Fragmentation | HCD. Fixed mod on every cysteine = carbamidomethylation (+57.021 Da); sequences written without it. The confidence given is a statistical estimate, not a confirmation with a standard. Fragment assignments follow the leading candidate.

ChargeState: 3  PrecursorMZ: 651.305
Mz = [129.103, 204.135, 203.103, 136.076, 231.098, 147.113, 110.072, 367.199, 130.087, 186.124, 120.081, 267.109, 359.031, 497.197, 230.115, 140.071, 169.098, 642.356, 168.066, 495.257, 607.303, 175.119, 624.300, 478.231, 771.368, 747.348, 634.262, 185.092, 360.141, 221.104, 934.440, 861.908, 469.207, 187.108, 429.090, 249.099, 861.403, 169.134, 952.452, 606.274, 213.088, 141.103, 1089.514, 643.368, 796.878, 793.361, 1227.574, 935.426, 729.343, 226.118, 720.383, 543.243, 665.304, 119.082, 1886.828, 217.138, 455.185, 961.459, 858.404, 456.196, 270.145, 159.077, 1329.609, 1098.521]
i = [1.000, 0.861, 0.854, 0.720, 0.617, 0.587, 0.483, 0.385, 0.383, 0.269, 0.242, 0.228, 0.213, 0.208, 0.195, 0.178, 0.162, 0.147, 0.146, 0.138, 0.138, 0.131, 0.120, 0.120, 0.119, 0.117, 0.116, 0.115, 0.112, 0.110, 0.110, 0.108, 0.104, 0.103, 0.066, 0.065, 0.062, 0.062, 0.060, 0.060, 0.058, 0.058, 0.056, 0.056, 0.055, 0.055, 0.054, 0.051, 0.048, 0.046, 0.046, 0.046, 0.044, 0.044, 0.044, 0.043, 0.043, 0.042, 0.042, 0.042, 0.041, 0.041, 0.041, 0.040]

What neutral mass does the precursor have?
1950.893 Da, found by subtracting 1.00728 from the m/z and multiplying the difference by 3.

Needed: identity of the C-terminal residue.
K, that is, lysine.

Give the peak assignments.
- 147.113: y1 +K
- 204.135: y2 +G
- 367.199: y3 +Y
- 495.257: y4 +Q
- 624.300: y5 +E
- 771.368: y6 +F
- 934.440: y7 +Y
- 796.878: y12(2+)
- 861.403: y13(2+) +E
- 231.098: b2 +TE
- 360.141: b3 +E
- 497.197: b4 +H
- 249.099: b4(2+)
- 634.262: b5 +H
- 747.348: b6 +L
- 793.361: b12(2+)
- 129.103: y1-H2O
- 130.087: y1-NH3
- 186.124: y2-H2O
- 187.108: y2-NH3
- 478.231: y4-NH3
- 213.088: b2-H2O
- 729.343: b6-H2O
- 203.103: a2
- 469.207: a4
- 267.109: internal EH
- 110.072: imm(H)
- 120.081: imm(F)
- 136.076: imm(Y)
- 861.908: y13(2+) isotope

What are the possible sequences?
TEEHHLRDYFEQYGK
ID confidence: 0.99

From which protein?
Heterogeneous nuclear ribonucleoprotein A1 (HNRNPA1, P09651), residues 116 to 130 (shared; other genes: 2).

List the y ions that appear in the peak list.
y1, y2, y3, y4, y5, y6, y7, y12 and y13.